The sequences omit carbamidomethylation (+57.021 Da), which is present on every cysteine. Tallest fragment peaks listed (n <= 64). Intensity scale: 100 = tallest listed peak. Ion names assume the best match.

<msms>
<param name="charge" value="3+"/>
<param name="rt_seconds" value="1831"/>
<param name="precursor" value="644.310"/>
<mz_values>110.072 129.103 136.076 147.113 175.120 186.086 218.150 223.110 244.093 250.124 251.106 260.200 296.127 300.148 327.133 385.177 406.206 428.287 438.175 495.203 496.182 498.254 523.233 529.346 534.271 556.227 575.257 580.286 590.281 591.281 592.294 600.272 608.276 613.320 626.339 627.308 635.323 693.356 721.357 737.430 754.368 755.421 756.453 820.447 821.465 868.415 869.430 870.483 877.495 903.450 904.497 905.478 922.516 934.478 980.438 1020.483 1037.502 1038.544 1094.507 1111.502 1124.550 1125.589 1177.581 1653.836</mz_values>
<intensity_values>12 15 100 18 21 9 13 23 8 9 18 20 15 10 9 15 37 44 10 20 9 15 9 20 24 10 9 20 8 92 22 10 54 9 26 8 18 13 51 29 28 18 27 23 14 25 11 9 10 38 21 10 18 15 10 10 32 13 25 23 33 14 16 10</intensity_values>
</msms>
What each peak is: {"y1": 175.120, "y4": 406.206, "y5": 534.271, "y6": 591.281, "b3": 244.093, "b5": 438.175, "b6": 495.203, "b7": 608.276, "b8": 721.357, "b9": 820.447, "b11": 934.478, "b13": 1177.581, "b13-H2O^2+": 580.286, "imm(H)": 110.072, "imm(Y)": 136.076}
Interpretation: DAGGHGIIVGGENYGQGSSR (prob. 90%)
Formula: C79H123N27O30; Theoretical neutral mass: 1929.8929 Da; Cleavages seen: 12 of 19; Order not shown by the fragments: D1-G3, G4-H5, E12-N13, G17-S19

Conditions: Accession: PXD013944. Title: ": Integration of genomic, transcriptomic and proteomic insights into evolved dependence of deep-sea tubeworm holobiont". The sample: organism: Paraescarpia echinospica with endosymbiont; material: trophosome; setting: deep-sea cold seep. enzyme=trypsin. Data acquired on LTQ Orbitrap.